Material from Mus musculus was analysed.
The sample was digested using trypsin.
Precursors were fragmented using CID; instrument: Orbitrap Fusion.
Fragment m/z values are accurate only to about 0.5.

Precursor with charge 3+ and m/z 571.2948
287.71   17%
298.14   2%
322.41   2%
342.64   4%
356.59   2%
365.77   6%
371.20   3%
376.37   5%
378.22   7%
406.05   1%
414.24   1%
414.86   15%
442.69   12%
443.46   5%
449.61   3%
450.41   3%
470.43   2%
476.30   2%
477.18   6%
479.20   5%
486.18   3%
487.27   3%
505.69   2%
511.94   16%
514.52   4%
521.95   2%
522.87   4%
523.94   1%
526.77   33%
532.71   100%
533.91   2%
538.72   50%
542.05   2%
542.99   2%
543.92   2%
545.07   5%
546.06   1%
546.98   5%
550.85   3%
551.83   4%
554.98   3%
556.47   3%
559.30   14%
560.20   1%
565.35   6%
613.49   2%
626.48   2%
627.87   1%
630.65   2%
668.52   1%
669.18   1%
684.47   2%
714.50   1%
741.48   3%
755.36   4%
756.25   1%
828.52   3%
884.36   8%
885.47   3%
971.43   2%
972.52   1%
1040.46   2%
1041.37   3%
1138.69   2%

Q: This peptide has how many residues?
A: Peptide length = 12 residues.

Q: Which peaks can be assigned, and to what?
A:
287.71	y3(2+)
365.77	y5-98(2+)
371.20	y4(2+)
376.37	y1
378.22	b6(2+)
414.86	y5(2+)
442.69	b7(2+)
479.20	y6(2+)
486.18	b8(2+)
538.72	prec-98(3+)
684.47	b5
741.48	y4
755.36	b6
756.25	b6 13C
828.52	y5
884.36	b7
885.47	b7 13C
1040.46	b9-98

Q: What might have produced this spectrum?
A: [TMT6plex]-APSQAAESS[Phospho]PTK[TMT6plex]
Confidence in the match: near certain, 99%

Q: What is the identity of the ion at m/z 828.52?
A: That peak, m/z 828.52, is y5: the last 5 residues (SSPTK), charge 1+.